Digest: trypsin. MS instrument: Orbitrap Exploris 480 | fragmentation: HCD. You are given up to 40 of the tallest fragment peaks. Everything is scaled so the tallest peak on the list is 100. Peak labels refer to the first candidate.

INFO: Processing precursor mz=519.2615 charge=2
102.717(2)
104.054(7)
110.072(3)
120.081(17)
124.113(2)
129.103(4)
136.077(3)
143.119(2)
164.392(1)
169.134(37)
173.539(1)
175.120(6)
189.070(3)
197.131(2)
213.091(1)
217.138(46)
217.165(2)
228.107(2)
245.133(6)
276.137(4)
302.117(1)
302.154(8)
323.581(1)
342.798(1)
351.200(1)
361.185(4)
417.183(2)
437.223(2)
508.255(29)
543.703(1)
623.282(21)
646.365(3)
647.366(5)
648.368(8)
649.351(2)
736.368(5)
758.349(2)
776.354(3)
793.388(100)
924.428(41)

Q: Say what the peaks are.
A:
- 104.054: Imm-M
- 120.081: Imm-F
- 175.120: y1
- 189.070: int(MG)
- 217.138: a2
- 245.133: b2
- 302.154: b3
- 361.185: y3
- 417.183: int(MGLD)
- 508.255: y4
- 623.282: y5
- 736.368: y6
- 776.354: y7-NH3
- 793.388: y7
- 924.428: y8

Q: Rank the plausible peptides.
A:
1. IMGLDFGER (high)

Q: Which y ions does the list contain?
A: y1, y3, y4, y5, y6, y7 and y8.

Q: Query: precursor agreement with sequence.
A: A theoretical m/z of 519.2579 puts the error at +7.0 ppm.

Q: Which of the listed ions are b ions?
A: b2 and b3.